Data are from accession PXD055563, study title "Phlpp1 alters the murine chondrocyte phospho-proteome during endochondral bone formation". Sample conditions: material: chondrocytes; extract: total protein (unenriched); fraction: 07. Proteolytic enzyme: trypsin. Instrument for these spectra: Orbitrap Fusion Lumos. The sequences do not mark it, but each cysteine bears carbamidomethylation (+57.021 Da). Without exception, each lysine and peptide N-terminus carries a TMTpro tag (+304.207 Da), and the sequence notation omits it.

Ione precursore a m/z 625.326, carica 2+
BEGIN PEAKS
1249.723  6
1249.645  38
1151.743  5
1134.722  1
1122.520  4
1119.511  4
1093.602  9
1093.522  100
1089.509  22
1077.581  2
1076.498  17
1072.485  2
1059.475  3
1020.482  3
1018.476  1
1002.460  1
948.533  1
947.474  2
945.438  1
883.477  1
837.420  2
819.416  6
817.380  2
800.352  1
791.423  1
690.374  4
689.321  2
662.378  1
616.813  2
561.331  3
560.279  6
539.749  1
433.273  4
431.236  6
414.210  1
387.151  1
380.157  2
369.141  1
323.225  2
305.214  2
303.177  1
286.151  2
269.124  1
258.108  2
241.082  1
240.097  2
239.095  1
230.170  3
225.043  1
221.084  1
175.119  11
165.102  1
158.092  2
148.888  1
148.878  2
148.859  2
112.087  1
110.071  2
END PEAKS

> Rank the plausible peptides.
{"QQEEQQR": 0.99}

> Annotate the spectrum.
175.119 → y1
303.177 → y2
431.236 → y3
560.279 → y4
689.321 → y5
817.380 → y6
433.273 → b1
561.331 → b2
690.374 → b3
819.416 → b4
947.474 → b5
158.092 → y1-17
286.151 → y2-17
414.210 → y3-17
800.352 → y6-17
662.378 → a3
791.423 → a4
616.813 → p-17(2+)
1249.645 → p
112.087 → imm. R-17
305.214 → intact tag